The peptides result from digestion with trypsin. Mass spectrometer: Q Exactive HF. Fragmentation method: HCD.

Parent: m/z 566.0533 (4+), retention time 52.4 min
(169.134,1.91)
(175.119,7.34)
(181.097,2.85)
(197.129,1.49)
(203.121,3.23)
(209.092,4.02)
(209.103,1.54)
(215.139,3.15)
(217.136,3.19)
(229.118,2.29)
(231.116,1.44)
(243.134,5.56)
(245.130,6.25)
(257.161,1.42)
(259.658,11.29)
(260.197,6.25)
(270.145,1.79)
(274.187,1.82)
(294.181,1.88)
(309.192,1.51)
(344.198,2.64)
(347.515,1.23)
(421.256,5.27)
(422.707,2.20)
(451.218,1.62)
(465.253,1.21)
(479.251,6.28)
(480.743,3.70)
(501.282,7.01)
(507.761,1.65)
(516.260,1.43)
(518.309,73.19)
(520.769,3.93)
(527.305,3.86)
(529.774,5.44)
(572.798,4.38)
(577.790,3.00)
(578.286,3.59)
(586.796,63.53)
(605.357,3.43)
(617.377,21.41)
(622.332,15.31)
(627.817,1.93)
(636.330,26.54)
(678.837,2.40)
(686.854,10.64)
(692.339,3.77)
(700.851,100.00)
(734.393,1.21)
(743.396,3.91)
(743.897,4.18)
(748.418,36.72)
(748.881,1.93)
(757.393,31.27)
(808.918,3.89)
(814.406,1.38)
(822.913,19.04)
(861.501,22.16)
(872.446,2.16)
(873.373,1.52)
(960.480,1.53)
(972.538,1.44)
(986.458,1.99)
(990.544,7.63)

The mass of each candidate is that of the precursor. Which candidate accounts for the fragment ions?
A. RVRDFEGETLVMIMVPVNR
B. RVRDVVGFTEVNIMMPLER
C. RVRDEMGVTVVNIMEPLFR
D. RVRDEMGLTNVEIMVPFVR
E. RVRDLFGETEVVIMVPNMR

Which one? D, RVRDEMGLTNVEIMVPFVR. Matched b and y ions stand at 2 for A, 4 for B, 3 for C, 20 for D and 2 for E.

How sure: confident, 99%
Peak assignments: 169.134 = int. VP-CO, 175.119 = y1+, 197.129 = int. VP, 203.121 = int. MV-CO, 215.139 = int. LT, 217.136 = int. IM-CO, 229.118 = int. VE, 231.116 = int. MV, 243.134 = int. EI, 245.130 = int. IM, 257.161 = y2-NH3+, 259.658 = y4++, 274.187 = y2+, 309.192 = y5++, 344.198 = int. IMV, 421.256 = y3+, 422.707 = b7++, 479.251 = b8++, 501.282 = y4-NH3+, 518.309 = y4+, 520.769 = b9-H2O++, 527.305 = b4+, 529.774 = b9++, 577.790 = b10-H2O++, 578.286 = b10-NH3++, 586.796 = b10++, 617.377 = y5+, 627.817 = b11-NH3++, 636.330 = b11++, 692.339 = b12-NH3++, 700.851 = b12++, 748.418 = y6+, 748.881 = b13-NH3++, 757.393 = b13++, 814.406 = b14-NH3++, 822.913 = b14++, 861.501 = y7+, 872.446 = b15++, 972.538 = y8-H2O+, 990.544 = y8+